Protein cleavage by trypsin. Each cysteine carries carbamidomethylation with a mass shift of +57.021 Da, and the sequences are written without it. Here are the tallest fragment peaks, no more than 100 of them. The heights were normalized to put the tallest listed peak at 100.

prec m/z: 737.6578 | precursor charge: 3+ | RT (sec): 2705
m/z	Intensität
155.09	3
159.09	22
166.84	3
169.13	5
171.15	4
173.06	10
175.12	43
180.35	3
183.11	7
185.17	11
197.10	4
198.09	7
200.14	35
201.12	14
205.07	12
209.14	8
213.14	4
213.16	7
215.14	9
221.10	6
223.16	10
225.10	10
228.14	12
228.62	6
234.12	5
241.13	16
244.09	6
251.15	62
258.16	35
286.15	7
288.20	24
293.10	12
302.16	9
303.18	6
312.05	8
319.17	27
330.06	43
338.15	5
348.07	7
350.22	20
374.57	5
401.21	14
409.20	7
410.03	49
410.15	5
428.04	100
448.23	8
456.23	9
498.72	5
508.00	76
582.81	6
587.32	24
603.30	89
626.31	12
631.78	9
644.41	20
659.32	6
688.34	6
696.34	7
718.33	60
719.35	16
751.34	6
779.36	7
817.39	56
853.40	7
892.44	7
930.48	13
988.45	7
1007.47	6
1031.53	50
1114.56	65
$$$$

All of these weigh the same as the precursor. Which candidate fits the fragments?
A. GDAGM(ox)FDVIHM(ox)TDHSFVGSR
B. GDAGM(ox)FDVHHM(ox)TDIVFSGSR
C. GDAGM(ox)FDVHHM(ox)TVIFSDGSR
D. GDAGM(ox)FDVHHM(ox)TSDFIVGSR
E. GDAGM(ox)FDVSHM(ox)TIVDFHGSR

E, sequence GDAGM(ox)FDVSHM(ox)TIVDFHGSR.

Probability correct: 99%
Marked peaks:
ion	m/z
y1	175.12
y3	319.17
y4	456.23
y4++	228.62
y5	603.30
y5++	302.16
y6	718.33
y7	817.39
y7++	409.20
y8	930.48
y9	1031.53
b2	173.06
b3	244.09
y10-CH4SO	1114.56